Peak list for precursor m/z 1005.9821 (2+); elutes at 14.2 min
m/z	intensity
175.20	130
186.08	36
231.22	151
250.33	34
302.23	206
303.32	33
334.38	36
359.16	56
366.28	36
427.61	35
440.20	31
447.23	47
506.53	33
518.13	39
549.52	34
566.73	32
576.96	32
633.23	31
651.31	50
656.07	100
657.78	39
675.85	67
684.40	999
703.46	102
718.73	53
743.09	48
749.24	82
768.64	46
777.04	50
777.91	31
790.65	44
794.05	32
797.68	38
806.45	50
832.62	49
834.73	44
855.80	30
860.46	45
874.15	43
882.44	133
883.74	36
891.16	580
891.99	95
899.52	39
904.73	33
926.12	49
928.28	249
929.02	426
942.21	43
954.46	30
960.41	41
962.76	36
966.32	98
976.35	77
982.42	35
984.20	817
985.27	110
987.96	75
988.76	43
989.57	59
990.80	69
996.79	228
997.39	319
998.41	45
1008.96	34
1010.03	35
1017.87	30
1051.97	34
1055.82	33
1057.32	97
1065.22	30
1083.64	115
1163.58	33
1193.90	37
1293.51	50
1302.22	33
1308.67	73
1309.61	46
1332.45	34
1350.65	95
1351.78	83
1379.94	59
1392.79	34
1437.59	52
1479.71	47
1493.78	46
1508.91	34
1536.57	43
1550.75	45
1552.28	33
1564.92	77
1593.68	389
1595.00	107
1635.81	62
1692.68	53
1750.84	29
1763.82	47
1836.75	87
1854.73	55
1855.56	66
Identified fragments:
- y1 +R, 175.20
- y5, 447.23
- y9, 703.46
- y15^2, 656.07
- y16^2 +G, 684.40
- y17^2 +E, 749.24
- y21^2, 891.16
- b2 +TE, 231.22
- b3 +A, 302.23
- b10, 954.46
- b11 +E, 1083.64
- b14 +PGA, 1308.67
- b17 +AGG, 1493.78
- b18 +A, 1564.92
- b19 +A, 1635.81
- b22 +GGS, 1836.75
- y4-NH3, 359.16
- y16-NH3, 1350.65
- y17-NH3, 1479.71
- b12-NH3, 1163.58
- p-H2O^2, 997.39
- b14 M+1, 1309.61
- y16-NH3 M+1, 1351.78
Assignment: TEAVGGEGPREPGAAGGAAGGSR 99%
Modified residues: none
Monoisotopic mass: 2009.9515 Da
Error: -0.9 ppm
Explained intensity: 39%
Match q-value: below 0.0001
Source protein: Protein spire homolog 1 (SPIRE1, Q08AE8)
Neutral mass: 2009.950 Da
Stretches of unproven order: T1-E2, V4-G6, P9-R10, P12-A14, A15-G17, G20-S22

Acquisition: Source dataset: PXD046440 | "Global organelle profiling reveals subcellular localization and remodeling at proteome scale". Organisms in this study: Homo sapiens and Human coronavirus OC43. Sample details: strain: HEK293; material: cells. Protein cleavage by trypsin. Note that the data were acquired on Orbitrap Fusion Lumos with HCD fragmentation. Fragment tolerance: 0.5 m/z.